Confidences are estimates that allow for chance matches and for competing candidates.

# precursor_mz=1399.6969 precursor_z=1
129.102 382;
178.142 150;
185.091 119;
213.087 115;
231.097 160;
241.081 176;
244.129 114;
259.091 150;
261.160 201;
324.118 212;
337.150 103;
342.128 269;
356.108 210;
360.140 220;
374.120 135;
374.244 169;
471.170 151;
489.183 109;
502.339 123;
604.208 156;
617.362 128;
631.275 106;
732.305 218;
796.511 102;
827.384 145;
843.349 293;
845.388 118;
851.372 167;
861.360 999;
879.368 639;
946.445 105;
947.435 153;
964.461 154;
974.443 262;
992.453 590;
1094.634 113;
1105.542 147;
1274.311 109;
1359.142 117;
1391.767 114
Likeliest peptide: ETEEDKFLLLY (0.99)
Modified residues: none | Theoretical neutral mass: 1398.6919 Da | Error: -1.6 ppm | Bonds covered: 8 of 10 | Protein match: Probable ATP-dependent RNA helicase DDX56 (DDX56, Q9NY93) | Species: Homo sapiens | Measured neutral mass: 1398.690 Da
Fragment matches:
mz,ion
231.097,b2 +ET
360.140,b3 +E
489.183,b4 +E
604.208,b5 +D
732.305,b6 +K
879.368,b7 +F
992.453,b8 +L
1105.542,b9 +L
861.360,b7-H2O
974.443,b8-H2O
851.372,a7
964.461,a8
241.081,internal-EE-H2O
244.129,internal-DK
259.091,internal-EE
261.160,internal-FL
356.108,internal-EED-H2O
374.120,internal-EED
374.244,internal-FLL
502.339,internal-KFLL

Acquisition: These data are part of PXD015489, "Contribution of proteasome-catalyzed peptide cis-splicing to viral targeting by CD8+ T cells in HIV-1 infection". Material from Homo sapiens was analysed. Sample conditions: strain: C8166; material: T cell line cells; treatment: uninfected; extract: HLA class I-bound peptides (W6/32 immunoprecipitation). Take into account that no protease digestion was applied to these peptides. MS instrument: Orbitrap Fusion Lumos.